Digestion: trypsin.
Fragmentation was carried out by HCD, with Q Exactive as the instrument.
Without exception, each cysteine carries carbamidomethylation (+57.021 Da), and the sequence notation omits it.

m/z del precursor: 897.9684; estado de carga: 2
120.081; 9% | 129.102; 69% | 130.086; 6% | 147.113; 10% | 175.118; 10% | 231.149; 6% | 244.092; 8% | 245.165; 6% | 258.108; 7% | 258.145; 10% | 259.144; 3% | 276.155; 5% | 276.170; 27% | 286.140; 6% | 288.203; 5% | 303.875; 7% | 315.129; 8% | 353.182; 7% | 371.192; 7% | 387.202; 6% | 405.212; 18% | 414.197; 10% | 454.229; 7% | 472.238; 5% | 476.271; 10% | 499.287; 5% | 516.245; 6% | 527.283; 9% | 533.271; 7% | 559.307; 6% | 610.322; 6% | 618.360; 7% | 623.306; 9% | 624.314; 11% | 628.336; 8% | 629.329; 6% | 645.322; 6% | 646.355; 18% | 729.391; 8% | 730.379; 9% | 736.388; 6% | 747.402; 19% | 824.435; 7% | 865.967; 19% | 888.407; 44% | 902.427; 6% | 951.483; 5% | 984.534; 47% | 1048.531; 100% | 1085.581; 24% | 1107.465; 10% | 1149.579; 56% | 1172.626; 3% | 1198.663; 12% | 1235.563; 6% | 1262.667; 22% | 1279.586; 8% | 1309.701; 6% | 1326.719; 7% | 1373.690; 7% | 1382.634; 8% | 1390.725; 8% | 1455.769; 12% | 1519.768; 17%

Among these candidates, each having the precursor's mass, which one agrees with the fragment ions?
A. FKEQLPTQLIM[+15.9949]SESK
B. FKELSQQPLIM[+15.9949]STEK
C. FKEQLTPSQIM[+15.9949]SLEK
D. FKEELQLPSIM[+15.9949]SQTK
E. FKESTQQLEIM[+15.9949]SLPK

C: FKEQLTPSQIM[+15.9949]SLEK.

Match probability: 0.99
Fragment matches: {"120.081": "F immonium", "129.102": "y1-H2O", "130.086": "y1-NH3", "147.113": "y1", "258.108": "int. EQ", "258.145": "y2-H2O", "259.144": "b2-NH3", "276.155": "y2", "276.170": "b2", "286.140": "int. TPS", "353.182": "int. EQL-H2O", "371.192": "int. EQL", "387.202": "b3-H2O", "405.212": "b3", "414.197": "int. TPSQ", "472.238": "int. EQLT", "476.271": "y4", "499.287": "int. KEQL", "516.245": "b4-NH3", "533.271": "b4", "559.307": "y5-CH4SO", "618.360": "a5", "623.306": "y5", "629.329": "b5-NH3", "646.355": "b5", "729.391": "b6-H2O", "730.379": "b6-NH3", "736.388": "y6", "747.402": "b6", "824.435": "y14++", "865.967": "precursor-CH4SO++", "951.483": "y8", "984.534": "y9-CH4SO", "1048.531": "y9", "1085.581": "y10-CH4SO", "1149.579": "y10", "1172.626": "b10", "1198.663": "y11-CH4SO", "1262.667": "y11", "1326.719": "y12-CH4SO", "1373.690": "y12-NH3", "1390.725": "y12", "1455.769": "y13-CH4SO", "1519.768": "b13"}